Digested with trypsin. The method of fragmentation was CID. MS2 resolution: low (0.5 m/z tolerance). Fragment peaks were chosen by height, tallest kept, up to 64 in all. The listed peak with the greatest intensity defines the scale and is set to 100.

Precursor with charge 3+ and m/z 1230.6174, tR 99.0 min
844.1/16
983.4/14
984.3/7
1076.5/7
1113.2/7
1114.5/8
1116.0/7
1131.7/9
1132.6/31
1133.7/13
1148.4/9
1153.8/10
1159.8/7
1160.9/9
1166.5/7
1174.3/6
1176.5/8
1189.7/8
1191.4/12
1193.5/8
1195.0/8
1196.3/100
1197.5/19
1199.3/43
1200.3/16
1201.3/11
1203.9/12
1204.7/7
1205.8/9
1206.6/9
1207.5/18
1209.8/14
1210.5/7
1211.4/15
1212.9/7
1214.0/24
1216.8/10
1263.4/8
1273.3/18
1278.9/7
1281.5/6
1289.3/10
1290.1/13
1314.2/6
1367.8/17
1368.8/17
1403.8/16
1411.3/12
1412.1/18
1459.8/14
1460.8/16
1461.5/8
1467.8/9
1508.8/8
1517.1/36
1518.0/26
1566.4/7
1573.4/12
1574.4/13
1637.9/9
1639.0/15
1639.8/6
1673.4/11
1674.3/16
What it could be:
1. (+57.02)-SSIAELNNNIQSVSDTSSVTFQYLTLLKDMWK, probability 25%
2. another sequence or form, probability 75%
Neutral mass: 3688.830 Da
Ion assignments:
844.1/16 (y13²⁺)
983.4/14 (b9-NH3)
984.3/7 (b9-NH3 13C)
1076.5/7 (n/a)
1113.2/7 (n/a)
1114.5/8 (n/a)
1116.0/7 (y29³⁺)
1131.7/9 (n/a)
1132.6/31 (n/a)
1133.7/13 (n/a)
1148.4/9 (n/a)
1153.8/10 (y30³⁺)
1159.8/7 (n/a)
1160.9/9 (n/a)
1166.5/7 (n/a)
1174.3/6 (n/a)
1176.5/8 (n/a)
1189.7/8 (n/a)
1191.4/12 (n/a)
1193.5/8 (n/a)
1195.0/8 (n/a)
1196.3/100 (n/a)
1197.5/19 (n/a)
1199.3/43 (n/a)
1200.3/16 (n/a)
1201.3/11 (n/a)
1203.9/12 (n/a)
1204.7/7 (n/a)
1205.8/9 (n/a)
1206.6/9 (n/a)
1207.5/18 (n/a)
1209.8/14 (n/a)
1210.5/7 (n/a)
1211.4/15 (n/a)
1212.9/7 (n/a)
1214.0/24 (n/a)
1216.8/10 (n/a)
1263.4/8 (n/a)
1273.3/18 (n/a)
1278.9/7 (n/a)
1281.5/6 (n/a)
1289.3/10 (y22²⁺)
1290.1/13 (n/a)
1314.2/6 (n/a)
1367.8/17 (n/a)
1368.8/17 (n/a)
1403.8/16 (n/a)
1411.3/12 (n/a)
1412.1/18 (n/a)
1459.8/14 (y25²⁺)
1460.8/16 (n/a)
1461.5/8 (n/a)
1467.8/9 (n/a)
1508.8/8 (n/a)
1517.1/36 (y26²⁺)
1518.0/26 (n/a)
1566.4/7 (n/a)
1573.4/12 (y27²⁺)
1574.4/13 (n/a)
1637.9/9 (y28²⁺)
1639.0/15 (n/a)
1639.8/6 (n/a)
1673.4/11 (y29²⁺)
1674.3/16 (n/a)